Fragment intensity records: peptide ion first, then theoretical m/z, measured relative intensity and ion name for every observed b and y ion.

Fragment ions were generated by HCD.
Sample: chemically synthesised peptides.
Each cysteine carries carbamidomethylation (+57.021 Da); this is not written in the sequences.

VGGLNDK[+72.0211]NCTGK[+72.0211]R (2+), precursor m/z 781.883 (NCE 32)
    (157.097 23) [b2]
    (175.119 100) [y1]
    (214.119 34) [b3]
    (327.203 8) [b4]
    (375.235 5) [y2]
    (432.257 46) [y3]
    (441.246 14) [b5]
    (533.304 25) [y4]
    (556.273 15) [b6]
    (618.786 1) [y9++]
    (756.389 7) [b7]
    (807.378 1) [y6]
    (870.432 9) [b8]
    (1131.510 1) [b10]

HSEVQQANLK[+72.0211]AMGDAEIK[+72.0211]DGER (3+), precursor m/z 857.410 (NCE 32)
    (175.119 52) [y1]
    (181.095 1) [y3++]
    (225.098 13) [b2]
    (291.138 5) [b5++]
    (304.162 17) [y2]
    (354.141 6) [b3]
    (355.167 17) [b6++]
    (361.183 59) [y3]
    (390.685 10) [b7++]
    (395.209 19) [y6++]
    (447.707 3) [b8++]
    (453.209 21) [b4]
    (476.210 58) [y4]
    (495.249 11) [y8++]
    (504.249 17) [b9++]
    (581.268 17) [b5]
    (581.273 17) [y10++]
    (604.307 47) [b10++]
    (639.826 17) [b11++]
    (676.326 56) [y5]
    (682.312 3) [y12++]
    (705.346 3) [b12++]
    (709.326 22) [b6]
    (733.856 8) [b13++]
    (780.363 23) [b7]
    (782.370 8) [y13++]
    (789.410 52) [y6]
    (791.370 4) [b14++]
    (894.406 38) [b8]
    (918.453 40) [y7]
    (989.490 55) [y8]
    (995.481 1) [y17++]
    (1007.490 76) [b9]
    (1104.517 12) [y9]
    (1105.523 15) [b19++]
    (1161.538 100) [y10]
    (1198.555 3) [b21++]
    (1207.607 29) [b10]
    (1278.644 29) [b11]
    (1292.579 44) [y11]
    (1363.616 47) [y12]
    (1409.684 3) [b12]
    (1563.732 9) [y13]
    (1581.733 6) [b14]
    (1790.859 2) [y15]

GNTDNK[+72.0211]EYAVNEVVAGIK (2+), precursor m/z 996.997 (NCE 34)
    (147.113 84) [y1]
    (172.072 22) [b2]
    (260.197 30) [y2]
    (388.255 100) [y4]
    (487.324 53) [y5]
    (829.478 82) [y8]
    (928.546 41) [y9]
    (999.583 39) [y10]
    (1162.647 80) [y11]
    (1291.689 43) [y12]

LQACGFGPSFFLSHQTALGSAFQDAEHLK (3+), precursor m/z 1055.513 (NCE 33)
    (147.113 21) [y1]
    (242.150 100) [b2]
    (260.197 7) [y2]
    (313.187 27) [b3]
    (397.256 30) [y3]
    (526.298 15) [y4]
    (597.336 32) [y5]
    (712.362 17) [y6]
    (840.421 11) [y7]
    (876.937 13) [y16++]
    (987.489 19) [y8]
    (1058.526 13) [y9]
    (1145.559 22) [y10]
    (1202.580 48) [y11]
    (1216.106 12) [y22++]
    (1244.616 22) [y23++]
    (1315.664 24) [y12]
    (1346.661 19) [y25++]
    (1386.701 23) [y13]
    (1462.195 11) [y27++]
    (1487.749 25) [y14]
    (1615.807 8) [y15]
    (1752.866 12) [y16]
    (1839.898 9) [y17]

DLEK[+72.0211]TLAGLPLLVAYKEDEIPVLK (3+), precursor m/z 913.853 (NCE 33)
    (147.113 24) [y1]
    (229.118 49) [b2]
    (260.197 41) [y2]
    (330.166 36) [b5++]
    (358.161 18) [b3]
    (359.265 3) [y3]
    (456.318 100) [y4]
    (535.808 3) [y9++]
    (558.277 13) [b4]
    (569.402 12) [y5]
    (617.340 2) [y10++]
    (652.858 2) [y11++]
    (659.325 9) [b5]
    (698.445 4) [y6]
    (702.393 2) [y12++]
    (758.935 5) [y13++]
    (813.472 5) [y7]
    (815.477 6) [y14++]
    (843.446 2) [b7]
    (864.003 41) [y15++]
    (942.514 15) [y8]
    (949.056 14) [y17++]
    (984.574 12) [y18++]
    (1013.551 4) [b9]
    (1041.116 3) [y19++]
    (1070.609 18) [y9]
    (1142.620 12) [b20++]
    (1233.672 26) [y10]
    (1304.710 40) [y11]
    (1403.778 27) [y12]
    (1516.862 10) [y13]
    (1629.946 3) [y14]
    (1726.999 26) [y15]

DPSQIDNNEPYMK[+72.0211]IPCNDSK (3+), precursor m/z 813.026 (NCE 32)
    (147.113 30) [y1]
    (213.087 7) [b2]
    (234.145 69) [y2]
    (300.119 5) [b3]
    (349.172 21) [y3]
    (428.178 18) [b4]
    (463.215 15) [y4]
    (541.262 38) [b5]
    (582.773 2) [y9++]
    (623.245 4) [y5]
    (770.332 13) [b7]
    (802.849 6) [b13++]
    (884.374 19) [b8]
    (1013.417 100) [b9]
    (1112.996 1) [y18++]
    (1273.533 8) [b11]
    (1404.574 21) [b12]
    (1717.774 1) [b14]

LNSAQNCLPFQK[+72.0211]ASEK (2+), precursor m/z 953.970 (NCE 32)
    (147.113 20) [y1]
    (228.134 21) [b2]
    (276.155 14) [y2]
    (315.166 19) [b3]
    (363.187 19) [y3]
    (386.203 4) [b4]
    (434.225 24) [y4]
    (514.262 5) [b5]
    (634.341 18) [y5]
    (909.468 4) [y7]
    (998.472 3) [b9]
    (1006.520 100) [y8]
    (1119.604 28) [y9]

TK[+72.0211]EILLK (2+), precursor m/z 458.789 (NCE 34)
    (147.113 100) [y1]
    (260.197 79) [y2]
    (302.171 39) [b2]
    (373.281 25) [y3]
    (408.265 12) [y6++]
    (431.214 58) [b3]
    (486.365 20) [y4]
    (544.298 40) [b4]
    (615.408 50) [y5]
    (815.524 34) [y6]

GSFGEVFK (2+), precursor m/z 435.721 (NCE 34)
    (145.061 19) [b2]
    (147.113 31) [y1]
    (292.129 2) [b3]
    (294.181 71) [y2]
    (363.695 3) [y6++]
    (393.250 25) [y3]
    (522.292 10) [y4]
    (579.314 100) [y5]
    (726.382 34) [y6]

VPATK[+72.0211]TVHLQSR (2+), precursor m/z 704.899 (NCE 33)
    (175.119 11) [y1]
    (197.128 19) [b2]
    (262.151 8) [y2]
    (268.166 7) [b3]
    (369.213 4) [b4]
    (370.214 3) [y6++]
    (390.210 12) [y3]
    (503.294 17) [y4]
    (520.796 6) [y8++]
    (569.329 2) [b5]
    (571.320 25) [y9++]
    (606.838 11) [y10++]
    (640.353 39) [y5]
    (655.365 100) [y11++]
    (670.377 4) [b6]
    (739.421 20) [y6]
    (769.445 2) [b7]
    (840.469 47) [y7]
    (906.504 3) [b8]
    (1040.585 23) [y8]
    (1141.632 30) [y9]
    (1212.670 36) [y10]
    (1309.722 7) [y11]

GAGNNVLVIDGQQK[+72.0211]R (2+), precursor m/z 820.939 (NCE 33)
    (129.066 5) [b2]
    (175.119 18) [y1]
    (186.087 22) [b3]
    (300.130 4) [b4]
    (375.235 4) [y2]
    (414.173 5) [b5]
    (513.242 10) [b6]
    (626.326 5) [b7]
    (631.352 19) [y4]
    (688.374 58) [y5]
    (916.485 66) [y7]
    (1015.553 66) [y8]
    (1128.637 100) [y9]
    (1227.706 11) [y10]
    (1341.749 8) [y11]

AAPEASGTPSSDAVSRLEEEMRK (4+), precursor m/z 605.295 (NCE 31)
    (143.081 43) [b2]
    (147.113 15) [y1]
    (240.134 10) [b3]
    (312.160 3) [y7+++]
    (346.673 10) [y5++]
    (364.194 9) [y8+++]
    (393.205 21) [y9+++]
    (426.227 2) [y10+++]
    (434.254 14) [y3]
    (440.214 11) [b5]
    (449.906 2) [y11+++]
    (517.259 1) [y13+++]
    (527.246 6) [b6]
    (563.297 9) [y4]
    (578.621 100) [y15+++]
    (584.267 14) [b7]
    (638.838 43) [y10++]
    (674.356 71) [y11++]
    (692.340 6) [y5]
    (731.870 35) [y12++]
    (759.366 13) [y21+++]
    (775.386 92) [y13++]
    (818.902 60) [y14++]
    (867.428 63) [y15++]
    (928.437 1) [b19++]
    (934.466 1) [y7]
    (946.463 25) [y17++]
    (989.979 5) [y18++]
    (1025.497 3) [y19++]